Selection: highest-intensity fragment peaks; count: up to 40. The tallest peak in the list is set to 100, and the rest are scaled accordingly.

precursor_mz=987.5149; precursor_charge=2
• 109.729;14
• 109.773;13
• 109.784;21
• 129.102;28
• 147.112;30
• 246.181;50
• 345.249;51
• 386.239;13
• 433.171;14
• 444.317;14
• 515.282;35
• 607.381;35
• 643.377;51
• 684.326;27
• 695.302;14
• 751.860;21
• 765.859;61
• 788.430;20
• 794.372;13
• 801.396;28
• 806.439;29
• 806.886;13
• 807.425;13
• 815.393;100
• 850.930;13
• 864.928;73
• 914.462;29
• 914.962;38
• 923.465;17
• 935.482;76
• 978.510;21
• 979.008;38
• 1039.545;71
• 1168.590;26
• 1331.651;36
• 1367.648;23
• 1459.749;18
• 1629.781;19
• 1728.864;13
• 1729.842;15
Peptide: KGSLEKYEPYGDYVVVK (99%)
Elemental formula: C92H140N20O28
Explained intensity: 87%
Precursor neutral mass: 1973.015 Da
Order not shown by the fragments: G2-L4, P9-D12
Labelled peaks: 129.102 y1-H2O, 147.112 y1, 246.181 y2, 345.249 y3, 386.239 b4, 433.171 PYGD internal, 444.317 y4, 515.282 b5, 607.381 y5, 643.377 b6, 684.326 b12 2+, 695.302 PYGDYV internal, 765.859 b13 2+, 788.430 b7-H2O, 806.439 b7, 806.886 b14-NH3 2+, 815.393 b14 2+, 864.928 b15 2+, 914.462 b16 2+, 914.962 b16 2+ isotope, 923.465 y16 2+, 935.482 b8, 978.510 p-H2O 2+, 979.008 p-NH3 2+, 1039.545 y9, 1168.590 y10, 1331.651 y11, 1367.648 b12, 1459.749 y12, 1629.781 b14

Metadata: The sample was sourced from Akkermansia muciniphila ATCC BAA-835. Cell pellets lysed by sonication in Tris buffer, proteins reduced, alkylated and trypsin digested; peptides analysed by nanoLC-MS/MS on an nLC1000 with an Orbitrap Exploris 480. Recorded for this sample: strain: MucT (ATCC BAA-835); material: cells; medium: basal medium; treatment: vehicle control; time: 21 h. The digestion used trypsin. Fragment spectra were generated by HCD and measured on Orbitrap Exploris 480.